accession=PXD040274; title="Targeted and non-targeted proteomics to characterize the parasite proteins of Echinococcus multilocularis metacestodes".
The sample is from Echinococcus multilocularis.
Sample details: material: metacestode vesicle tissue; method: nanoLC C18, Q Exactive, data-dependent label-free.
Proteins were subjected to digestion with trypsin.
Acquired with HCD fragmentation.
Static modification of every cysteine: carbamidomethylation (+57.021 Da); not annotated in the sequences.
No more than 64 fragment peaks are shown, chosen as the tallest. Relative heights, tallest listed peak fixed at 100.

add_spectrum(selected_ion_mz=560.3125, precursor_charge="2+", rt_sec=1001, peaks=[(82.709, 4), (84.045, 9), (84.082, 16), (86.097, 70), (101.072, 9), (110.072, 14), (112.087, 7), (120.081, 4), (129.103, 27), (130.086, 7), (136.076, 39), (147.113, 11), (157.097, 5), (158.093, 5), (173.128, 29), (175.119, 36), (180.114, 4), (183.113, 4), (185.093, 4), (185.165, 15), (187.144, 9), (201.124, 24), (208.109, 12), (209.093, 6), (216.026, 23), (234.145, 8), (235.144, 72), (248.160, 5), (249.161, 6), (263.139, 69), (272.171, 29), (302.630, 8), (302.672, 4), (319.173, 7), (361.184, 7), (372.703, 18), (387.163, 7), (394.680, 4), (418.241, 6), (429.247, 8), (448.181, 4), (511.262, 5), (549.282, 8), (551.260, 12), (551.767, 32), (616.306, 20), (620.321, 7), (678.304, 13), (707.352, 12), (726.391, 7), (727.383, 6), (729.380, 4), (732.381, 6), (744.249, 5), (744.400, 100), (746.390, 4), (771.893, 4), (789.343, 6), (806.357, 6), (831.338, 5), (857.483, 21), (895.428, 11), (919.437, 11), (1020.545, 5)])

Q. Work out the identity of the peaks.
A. y7 at 744.400 | a2 at 235.144 | Imm-L/I at 86.097 | b2 at 263.139 | Imm-Y at 136.076 | y1-H2O at 129.103 | y8 at 857.483 | y7 2+ at 372.703 | Imm-K-NH3 at 84.082 | y1 at 147.113 | Imm-E-H2O at 84.045 | y8 2+ at 429.247 | y2 at 234.145 | y1-NH3 at 130.086 | Imm-R-NH3 at 112.087 | y7-H2O at 726.391 | y9 at 1020.545 | internal PARGE at 511.262

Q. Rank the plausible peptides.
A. VYIPARGESK (almost certain)
Further peaks fit a co-eluting peptide: QPSTSAMVGSR/2 at m/z 560.77, with y1 at 175.119 | y3 at 319.173 | y4 at 418.241 | y5 at 549.282 | y6 at 620.321 | y7 at 707.352 | y9 at 895.428